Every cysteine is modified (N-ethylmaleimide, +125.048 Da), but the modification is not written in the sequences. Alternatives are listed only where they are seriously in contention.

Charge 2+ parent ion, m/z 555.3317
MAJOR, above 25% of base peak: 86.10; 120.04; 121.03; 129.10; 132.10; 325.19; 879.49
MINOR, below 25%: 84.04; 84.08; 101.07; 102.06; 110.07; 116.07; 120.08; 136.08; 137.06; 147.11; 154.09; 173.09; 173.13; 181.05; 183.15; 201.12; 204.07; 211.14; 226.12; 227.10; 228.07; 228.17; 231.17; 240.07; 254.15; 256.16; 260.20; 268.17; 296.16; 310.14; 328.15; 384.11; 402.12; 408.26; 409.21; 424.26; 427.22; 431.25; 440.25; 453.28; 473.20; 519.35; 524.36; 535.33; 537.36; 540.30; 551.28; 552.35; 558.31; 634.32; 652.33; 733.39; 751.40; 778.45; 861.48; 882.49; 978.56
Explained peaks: 132.10 [y(1) +L]; 231.17 [y(2) +V]; 558.31 [y(5) +PET]; 882.49 [y(8) +PQV]; 228.17 [b(2) +KV]; 453.28 [b(4) +PQ]; 552.35 [b(5) +V]; 778.45 [b(7) +PE]; 879.49 [b(8) +T]; 440.25 [b(8)^2+]; 978.56 [b(9) +V]; 540.30 [y(5)-H2O]; 211.14 [b(2)-NH3]; 535.33 [b(5)-NH3]; 268.17 [b(5)-NH3^2+]; 861.48 [b(8)-H2O]; 431.25 [b(8)-H2O^2+]; 524.36 [a(5)]; 310.14 [int. PET-H2O]; 325.19 [int. VPQ]; 328.15 [int. PET]; 424.26 [int. VPQV]; 427.22 [int. VPET]; 551.28 [int. PQVPE]; 652.33 [int. PQVPET]; 84.04 [E-H2O immonium]; 84.08 [K-NH3 immonium]; 86.10 [L/I immonium]; 101.07 [Q immonium]; 102.06 [E immonium]
Best hit: KVPQVPETVL - confident, 99%
Modified residues: none | Formula: C51H88N12O15 | Intensity explained: 48% | Protein match: Large ribosomal subunit protein uL30 (rpl-7, O01802) | Residues: 6-15 | Specificity: one end was not made by the enzyme

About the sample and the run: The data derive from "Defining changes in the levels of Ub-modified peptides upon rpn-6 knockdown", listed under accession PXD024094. The sample was sourced from Caenorhabditis elegans. Recorded for this sample: material: whole worms; genotype: wild type; time: day 5 of adulthood; extract: diGly (K-ε-GG) peptide enrichment; treatment: vector RNAi (control). Digestion: trypsin. Instrument: Q Exactive HF, HCD.